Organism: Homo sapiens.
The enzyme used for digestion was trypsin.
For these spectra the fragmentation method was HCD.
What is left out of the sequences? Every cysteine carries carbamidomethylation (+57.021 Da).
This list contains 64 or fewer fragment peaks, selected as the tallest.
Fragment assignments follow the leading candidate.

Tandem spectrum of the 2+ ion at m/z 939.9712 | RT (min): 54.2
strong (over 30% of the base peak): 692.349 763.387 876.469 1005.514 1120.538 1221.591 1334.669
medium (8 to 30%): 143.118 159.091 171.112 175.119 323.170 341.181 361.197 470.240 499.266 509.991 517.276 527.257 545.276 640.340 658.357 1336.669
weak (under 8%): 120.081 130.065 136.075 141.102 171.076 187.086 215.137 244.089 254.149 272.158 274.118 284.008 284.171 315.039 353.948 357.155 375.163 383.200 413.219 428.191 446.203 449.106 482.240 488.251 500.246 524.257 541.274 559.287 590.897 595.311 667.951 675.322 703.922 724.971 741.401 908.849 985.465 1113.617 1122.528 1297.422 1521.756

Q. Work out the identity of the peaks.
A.
- y1+ +R, 175.119
- y2+ +W, 361.197
- y3+ +Y, 524.257
- y5+ +PA, 692.349
- y6+ +A, 763.387
- y7+ +I, 876.469
- y8+ +Q(+0.98), 1005.514
- y9+ +D, 1120.538
- y10+ +T, 1221.591
- y11+ +L, 1334.669
- b2+ +AV, 171.112
- b3+ +T, 272.158
- b5+ +SW, 545.276
- b6+ +L, 658.357
- y5-NH3+, 675.322
- b3-H2O+, 254.149
- b4-H2O+, 341.181
- b5-H2O+, 527.257
- b6-H2O+, 640.340
- b9-H2O+, 985.465
- a2+, 143.118
- a5+, 517.276
- int(LT), 215.137
- int(SW), 274.118
- int(TSW-H2O), 357.155
- int(TSW), 375.163
- int(TSWL), 488.251
- Imm-Y, 136.075
- Imm-W, 159.091

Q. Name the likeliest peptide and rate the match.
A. AVTSWLTDQ(+0.98)IAPAYWR [0.99]

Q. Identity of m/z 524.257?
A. Identity of m/z 524.257: y3+ - the last 3 residues (YWR), charge 1+.